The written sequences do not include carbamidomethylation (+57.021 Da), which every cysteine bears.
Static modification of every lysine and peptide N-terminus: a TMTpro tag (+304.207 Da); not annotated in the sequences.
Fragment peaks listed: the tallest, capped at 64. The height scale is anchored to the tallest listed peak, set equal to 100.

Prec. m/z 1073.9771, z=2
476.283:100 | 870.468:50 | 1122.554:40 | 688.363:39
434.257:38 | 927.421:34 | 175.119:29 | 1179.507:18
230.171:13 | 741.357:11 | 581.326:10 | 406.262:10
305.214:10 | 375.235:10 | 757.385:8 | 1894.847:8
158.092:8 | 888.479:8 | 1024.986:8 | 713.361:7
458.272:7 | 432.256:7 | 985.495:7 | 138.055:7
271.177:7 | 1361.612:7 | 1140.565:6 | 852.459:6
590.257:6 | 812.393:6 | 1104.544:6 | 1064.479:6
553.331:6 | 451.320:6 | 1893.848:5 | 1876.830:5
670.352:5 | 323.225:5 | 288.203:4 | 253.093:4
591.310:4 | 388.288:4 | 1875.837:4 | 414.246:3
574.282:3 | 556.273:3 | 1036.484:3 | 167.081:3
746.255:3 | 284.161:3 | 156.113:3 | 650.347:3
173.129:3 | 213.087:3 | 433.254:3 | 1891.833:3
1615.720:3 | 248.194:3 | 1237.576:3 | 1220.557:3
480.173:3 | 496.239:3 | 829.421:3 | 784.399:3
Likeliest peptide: EFCADHDIS[Phospho]PDTSLR
How sure: confident
PTMs: phosphorylation on S9
Formula: C81[13C]7H137N22[15N]2O34PS
Calculated monoisotopic mass: 2145.9363 Da
Share of listed intensity explained: 79%
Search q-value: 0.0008
Source protein: MKIAA3013 protein (Scaf11, Q6ZPE9)
Protein's organism: Mus musculus
Peak labels:
476.283:100 = y4 | 870.468:50 = y8-H3PO4 | 1122.554:40 = y10-H3PO4 | 688.363:39 = y6
434.257:38 = b1 | 927.421:34 = b5 | 175.119:29 = y1 | 1179.507:18 = b7
230.171:13 = none | 741.357:11 = b3 | 581.326:10 = b2 | 406.262:10 = a1
305.214:10 = whole tag | 375.235:10 = y3 | 757.385:8 = y7-H3PO4 | 1894.847:8 = none
158.092:8 = y1-NH3 | 888.479:8 = none | 1024.986:8 = parent-H3PO4^2 | 713.361:7 = a3
458.272:7 = y4-H2O | 432.256:7 = none | 985.495:7 = y9-H3PO4 | 138.055:7 = none
271.177:7 = y2-NH3 | 1361.612:7 = b9-H3PO4 | 1140.565:6 = none | 852.459:6 = none
590.257:6 = b7^2 | 812.393:6 = b4 | 1104.544:6 = none | 1064.479:6 = b6
553.331:6 = a2 | 451.320:6 = none | 1893.848:5 = none | 1876.830:5 = none
670.352:5 = y6-H2O | 323.225:5 = none | 288.203:4 = y2 | 253.093:4 = int DH
591.310:4 = y5 | 388.288:4 = none | 1875.837:4 = none | 414.246:3 = none
574.282:3 = y5-NH3 | 556.273:3 = none | 1036.484:3 = a6 | 167.081:3 = none
746.255:3 = none | 284.161:3 = none | 156.113:3 = none | 650.347:3 = none
173.129:3 = none | 213.087:3 = int PD | 433.254:3 = none | 1891.833:3 = none
1615.720:3 = y14-H3PO4 | 248.194:3 = none | 1237.576:3 = y11-H3PO4 | 1220.557:3 = none
480.173:3 = none | 496.239:3 = none | 829.421:3 = none | 784.399:3 = a4

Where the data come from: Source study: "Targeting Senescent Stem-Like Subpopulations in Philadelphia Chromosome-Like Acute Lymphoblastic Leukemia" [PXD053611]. organism=Mus musculus. Recorded for this sample: run type: fraction series; material: leukemia cells from xenograft; health: CRLF2-rearranged Ph-like B-cell acute lymphoblastic leukemia; treatment: ruxolitinib in vivo; extract: TiO2 phosphopeptide enrichment; mixed channels: ruxolitinib 0, 3, 7, 28, 56 days in two xenograft models; fraction: 18. The peptides come from proteins digested with trypsin. The instrument in this experiment was Q Exactive HF; ions were fragmented by HCD.